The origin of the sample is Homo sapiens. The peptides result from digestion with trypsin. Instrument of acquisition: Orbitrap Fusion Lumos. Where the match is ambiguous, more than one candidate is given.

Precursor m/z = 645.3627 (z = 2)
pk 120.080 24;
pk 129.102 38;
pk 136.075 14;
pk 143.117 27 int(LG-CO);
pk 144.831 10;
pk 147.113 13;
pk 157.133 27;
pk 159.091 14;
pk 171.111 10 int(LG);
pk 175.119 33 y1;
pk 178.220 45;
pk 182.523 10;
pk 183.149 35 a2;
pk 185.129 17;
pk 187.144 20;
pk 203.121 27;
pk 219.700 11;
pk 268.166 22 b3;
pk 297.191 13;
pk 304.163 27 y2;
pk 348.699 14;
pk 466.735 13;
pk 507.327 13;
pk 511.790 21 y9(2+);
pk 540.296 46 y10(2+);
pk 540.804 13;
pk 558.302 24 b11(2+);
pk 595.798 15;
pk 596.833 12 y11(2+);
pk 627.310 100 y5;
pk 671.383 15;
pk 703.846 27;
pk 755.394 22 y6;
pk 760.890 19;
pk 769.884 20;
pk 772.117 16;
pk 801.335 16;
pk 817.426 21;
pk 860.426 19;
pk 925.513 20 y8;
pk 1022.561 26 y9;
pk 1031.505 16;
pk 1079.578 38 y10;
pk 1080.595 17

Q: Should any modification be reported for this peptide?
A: No, none.

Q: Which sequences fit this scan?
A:
1. PLGPGLKPPEER (0.99)

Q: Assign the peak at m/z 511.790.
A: Ion: y9(2+). m/z: 511.790. Corresponds to the last 9 residues (PGLKPPEER), charge 2+.

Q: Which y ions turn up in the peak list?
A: y1, y2, y5, y6, y8, y9, y10 and y11.

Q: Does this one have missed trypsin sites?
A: No.

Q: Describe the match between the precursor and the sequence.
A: Calculated m/z 645.3642 implies an error of -2.4 ppm.